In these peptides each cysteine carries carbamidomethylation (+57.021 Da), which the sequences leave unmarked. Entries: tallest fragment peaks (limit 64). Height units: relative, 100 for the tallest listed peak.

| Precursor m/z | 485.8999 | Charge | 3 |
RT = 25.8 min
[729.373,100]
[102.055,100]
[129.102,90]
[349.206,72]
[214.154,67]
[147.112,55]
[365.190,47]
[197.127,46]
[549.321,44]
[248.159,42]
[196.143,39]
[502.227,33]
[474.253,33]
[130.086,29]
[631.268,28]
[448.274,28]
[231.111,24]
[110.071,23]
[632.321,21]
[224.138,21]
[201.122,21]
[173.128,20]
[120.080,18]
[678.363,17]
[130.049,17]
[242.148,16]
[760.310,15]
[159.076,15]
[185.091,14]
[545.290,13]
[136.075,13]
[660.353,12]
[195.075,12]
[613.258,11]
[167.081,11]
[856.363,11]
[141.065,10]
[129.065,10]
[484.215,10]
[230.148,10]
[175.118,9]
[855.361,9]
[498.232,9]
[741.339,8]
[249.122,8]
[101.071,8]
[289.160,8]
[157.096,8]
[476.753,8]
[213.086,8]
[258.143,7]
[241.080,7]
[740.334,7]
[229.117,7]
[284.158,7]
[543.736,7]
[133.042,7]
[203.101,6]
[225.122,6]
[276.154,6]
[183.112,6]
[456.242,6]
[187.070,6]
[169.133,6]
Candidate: EFKDEEETVTTK
P(correct): 0.99
Lower-ranked matches: -
Molecular formula: C62H98N14O26; Theoretical neutral mass: 1454.6777 Da; Mass error: +0.1 ppm; Cleavages seen: 6 of 11; Measured neutral mass: 1454.678 Da; Order taken from the database: E1-E6
Peak annotations: 102.055: a1+, 129.102: y1-H2O+, 349.206: y3+, 147.112: y1+, 549.321: y5+, 248.159: y2+, 502.227: b4-H2O+, 130.086: y1-NH3+, 631.268: b5-H2O+, 448.274: y4+, 120.080: imm F, 678.363: y6+, 760.310: b6-H2O+, 660.353: y6-H2O+, 230.148: y2-H2O+, 249.122: a2+

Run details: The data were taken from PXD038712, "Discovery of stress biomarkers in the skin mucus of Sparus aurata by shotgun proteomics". The biological source of the sample is Sparus aurata. Recorded for this sample: material: skin mucus; treatment: hypoxia. Protein digestion was performed with trypsin. Recorded on Q Exactive.